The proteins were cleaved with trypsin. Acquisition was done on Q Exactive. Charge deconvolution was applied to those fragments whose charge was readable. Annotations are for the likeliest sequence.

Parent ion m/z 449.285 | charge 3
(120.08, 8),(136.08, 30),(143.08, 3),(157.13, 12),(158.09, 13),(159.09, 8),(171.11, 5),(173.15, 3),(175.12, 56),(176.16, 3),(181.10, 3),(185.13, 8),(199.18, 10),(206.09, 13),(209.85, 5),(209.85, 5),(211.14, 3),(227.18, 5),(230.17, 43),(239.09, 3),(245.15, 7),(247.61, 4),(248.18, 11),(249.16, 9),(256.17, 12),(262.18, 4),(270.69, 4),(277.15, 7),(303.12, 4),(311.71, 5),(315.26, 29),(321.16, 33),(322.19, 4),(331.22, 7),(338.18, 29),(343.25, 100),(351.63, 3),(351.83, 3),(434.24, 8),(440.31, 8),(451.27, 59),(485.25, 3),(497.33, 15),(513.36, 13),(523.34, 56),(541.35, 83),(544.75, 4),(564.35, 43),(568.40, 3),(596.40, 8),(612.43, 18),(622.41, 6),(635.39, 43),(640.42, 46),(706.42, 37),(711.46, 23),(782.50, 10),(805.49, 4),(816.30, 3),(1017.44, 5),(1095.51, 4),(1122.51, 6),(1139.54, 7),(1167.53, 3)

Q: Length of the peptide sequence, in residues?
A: Its length is 10 residues.

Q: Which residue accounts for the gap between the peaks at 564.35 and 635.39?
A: The distance between the peaks is 71.04, which fits the residue mass of alanine (A), 71.04.

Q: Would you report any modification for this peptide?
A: Yes, it bears a TMT 6/10/11-plex tag on the N-terminus.

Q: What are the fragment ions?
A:
136.08  Imm-Y
143.08  AA internal
157.13  AI-28 internal
158.09  y1-17
171.11  VA internal
175.12  y1
185.13  AI internal
199.18  II-28 internal
227.18  II internal
230.17  tag ion
256.17  AAI internal
315.26  a1
321.16  y2-17
338.18  y2
343.25  b1
434.24  y3-17
440.31  b2
451.27  y3
513.36  a3
523.34  b3-18
541.35  b3
564.35  y4
612.43  a4
622.41  b4-18
635.39  y5
640.42  b4
706.42  y6
711.46  b5
782.50  b6
805.49  y7

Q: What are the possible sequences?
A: (tmt)-LPTVAAIIYR (0.99)

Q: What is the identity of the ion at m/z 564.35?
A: The ion at m/z 564.35 is y4, corresponding to the last 4 residues (IIYR), charge 1+.

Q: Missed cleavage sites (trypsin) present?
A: No, none.